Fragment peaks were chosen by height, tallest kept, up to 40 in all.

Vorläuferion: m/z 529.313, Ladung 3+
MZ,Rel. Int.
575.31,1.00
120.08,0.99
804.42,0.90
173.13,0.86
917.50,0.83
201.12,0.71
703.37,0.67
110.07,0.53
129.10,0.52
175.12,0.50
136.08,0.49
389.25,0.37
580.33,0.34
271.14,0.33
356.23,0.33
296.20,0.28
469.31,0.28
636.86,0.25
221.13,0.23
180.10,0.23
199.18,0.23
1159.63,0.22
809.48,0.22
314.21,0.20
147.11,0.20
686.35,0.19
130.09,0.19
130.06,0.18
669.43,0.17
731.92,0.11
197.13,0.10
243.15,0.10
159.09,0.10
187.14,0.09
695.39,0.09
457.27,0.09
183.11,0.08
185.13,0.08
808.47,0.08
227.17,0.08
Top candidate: ISLLK(gg)LTQGETLR (0.99)
Mods: a diglycine remnant of ubiquitin on K5
Theoretical neutral mass: 1584.9199 Da
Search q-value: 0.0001
Organism: Mus musculus
Precursor neutral mass: 1584.917 Da
Residues whose order the peaks leave open: I1-S2, G9-E10, T11-L12
Fragment matches:
y1: 175.12
y3: 389.25
y5: 575.31
y6: 703.37
y7: 804.42
y8: 917.50
y9: 1159.63
y9^2: 580.33
y10^2: 636.86
b2: 201.12
b3: 314.21
b5: 669.43
y6-17: 686.35
b2-18: 183.11
b3-18: 296.20
a2: 173.13
internal LL-28: 199.18
internal LL: 227.17
internal LK(gg): 356.23
internal K(gg)LT: 457.27
internal LLK(gg): 469.31

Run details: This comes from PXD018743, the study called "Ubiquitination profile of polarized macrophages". Sample: Mus musculus. The sample: material: macrophages; treatment: vehicle (PBS); extract: K-ε-GG ubiquitin remnant peptide enrichment. The digest was prepared with trypsin. Data were collected with HCD fragmentation on Q Exactive.